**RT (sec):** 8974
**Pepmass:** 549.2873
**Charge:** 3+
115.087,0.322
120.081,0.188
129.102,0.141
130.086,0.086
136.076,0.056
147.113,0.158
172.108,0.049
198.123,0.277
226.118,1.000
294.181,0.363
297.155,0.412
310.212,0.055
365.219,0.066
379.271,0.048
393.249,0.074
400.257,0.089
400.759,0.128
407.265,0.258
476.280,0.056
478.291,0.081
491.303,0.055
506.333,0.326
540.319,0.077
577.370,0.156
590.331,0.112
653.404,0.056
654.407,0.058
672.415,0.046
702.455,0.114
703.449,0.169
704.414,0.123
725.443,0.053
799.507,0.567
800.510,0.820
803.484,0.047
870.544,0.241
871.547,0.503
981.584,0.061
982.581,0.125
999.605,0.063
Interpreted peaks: y4 = 476.280, y9++ = 540.319, imm. Y = 136.076
Proposed sequence: STLNELVDYITISR, carrying a sodium ion in place of a proton (+21.982 Da) at an undetermined site, 0.30; or QAQSPSGVSSEVEVLK isolated at M+1, 0.10; or another sequence or form, 0.60
The evidence is split between these peptides.
Measured neutral mass: 1644.840 Da

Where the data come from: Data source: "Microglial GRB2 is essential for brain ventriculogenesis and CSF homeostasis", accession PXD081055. The sample was obtained from Mus musculus. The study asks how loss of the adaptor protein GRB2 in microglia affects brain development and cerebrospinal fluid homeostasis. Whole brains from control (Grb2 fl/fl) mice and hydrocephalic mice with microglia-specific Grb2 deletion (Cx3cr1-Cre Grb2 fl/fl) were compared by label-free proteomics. Sample details: material: whole brain; genotype: wild type (Grb2 fl/fl control). The protease here was trypsin. These are HCD spectra acquired on Q Exactive Plus.